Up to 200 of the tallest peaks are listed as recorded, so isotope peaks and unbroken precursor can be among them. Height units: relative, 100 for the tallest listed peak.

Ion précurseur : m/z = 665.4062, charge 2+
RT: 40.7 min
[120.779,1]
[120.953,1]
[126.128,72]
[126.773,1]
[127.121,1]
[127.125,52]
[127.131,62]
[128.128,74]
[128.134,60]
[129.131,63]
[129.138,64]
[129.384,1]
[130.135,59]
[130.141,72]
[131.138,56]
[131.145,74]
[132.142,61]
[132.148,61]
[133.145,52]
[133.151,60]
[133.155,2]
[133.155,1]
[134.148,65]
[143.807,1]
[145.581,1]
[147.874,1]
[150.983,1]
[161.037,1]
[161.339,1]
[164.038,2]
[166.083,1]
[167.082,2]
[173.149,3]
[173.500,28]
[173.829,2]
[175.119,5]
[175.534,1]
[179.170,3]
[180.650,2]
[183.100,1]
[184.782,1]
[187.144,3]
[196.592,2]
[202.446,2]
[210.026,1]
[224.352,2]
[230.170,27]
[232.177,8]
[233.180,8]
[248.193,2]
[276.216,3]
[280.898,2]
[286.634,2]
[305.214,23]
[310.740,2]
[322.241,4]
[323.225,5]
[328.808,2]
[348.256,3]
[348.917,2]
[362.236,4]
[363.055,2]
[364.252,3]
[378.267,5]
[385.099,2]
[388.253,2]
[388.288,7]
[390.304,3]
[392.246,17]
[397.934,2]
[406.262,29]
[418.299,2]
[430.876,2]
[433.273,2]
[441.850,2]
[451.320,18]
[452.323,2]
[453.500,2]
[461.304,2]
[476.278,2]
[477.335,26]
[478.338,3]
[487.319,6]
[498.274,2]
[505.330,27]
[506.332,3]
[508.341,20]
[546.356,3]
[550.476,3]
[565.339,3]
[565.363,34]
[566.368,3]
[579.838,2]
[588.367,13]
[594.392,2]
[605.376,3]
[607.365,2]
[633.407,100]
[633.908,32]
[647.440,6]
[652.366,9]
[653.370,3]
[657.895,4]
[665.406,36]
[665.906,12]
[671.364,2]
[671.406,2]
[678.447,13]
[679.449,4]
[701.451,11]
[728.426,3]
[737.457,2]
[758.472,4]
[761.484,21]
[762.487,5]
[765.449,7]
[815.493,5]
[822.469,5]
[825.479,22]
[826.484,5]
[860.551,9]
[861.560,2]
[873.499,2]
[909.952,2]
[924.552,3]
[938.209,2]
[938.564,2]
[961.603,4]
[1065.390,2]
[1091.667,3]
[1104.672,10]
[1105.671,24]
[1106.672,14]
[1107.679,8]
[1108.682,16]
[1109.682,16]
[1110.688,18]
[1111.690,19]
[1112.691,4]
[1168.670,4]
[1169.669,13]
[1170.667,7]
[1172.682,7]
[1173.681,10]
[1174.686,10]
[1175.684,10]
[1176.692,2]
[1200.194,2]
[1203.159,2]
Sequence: (tmtpro)-TVM(ox)IGGK(tmtpro) - secure, 99%
Mods: a TMTpro tag on the N-terminus, oxidation on M3 and a TMTpro tag on K7
Molecular formula: C46[13C]14H106N10[15N]4O16S
Precursor mass error: -0.3 ppm
Matched intensity: 77%
Bond coverage: 6 of 6
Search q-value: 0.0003
Marked peaks:
reporter ion 126.13
reporter ion 127.12
reporter ion 127.13
reporter ion 127.13
reporter ion 128.13
reporter ion 128.13
reporter ion 129.13
reporter ion 129.14
reporter ion 130.14
reporter ion 130.14
reporter ion 131.14
reporter ion 131.15
reporter ion 132.14
reporter ion 132.15
reporter ion 133.15
reporter ion 133.15
reporter ion 133.16
reporter ion 133.16
reporter ion 134.15
cleaved tag 305.21
a1 378.27
b1 406.26
y1 451.32
y1 isotope 452.32
a2 477.34
a2 isotope 478.34
b2-H2O 487.32
b2 505.33
b2 isotope 506.33
y2 508.34
y3 565.36
y3 isotope 566.37
b3-CH4SO 588.37
p-CH4SO++ 633.41
p-CH4SO++ isotope 633.91
b3 652.37
b3 isotope 653.37
p++ 665.41
p++ isotope 665.91
y4 678.45
y4 isotope 679.45
b4-CH4SO 701.45
a4 737.46
b5-CH4SO 758.47
y5-CH4SO 761.48
y5-CH4SO isotope 762.49
b4 765.45
b6-CH4SO 815.49
b5 822.47
y5 825.48
y5 isotope 826.48
y6-CH4SO 860.55
y6-CH4SO isotope 861.56
y6 924.55

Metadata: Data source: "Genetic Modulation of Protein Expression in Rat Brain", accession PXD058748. The biological source of the sample is Rattus norvegicus. Sample details: material: whole brain. Digest: trypsin. Precursors were fragmented using HCD; instrument: Orbitrap Fusion.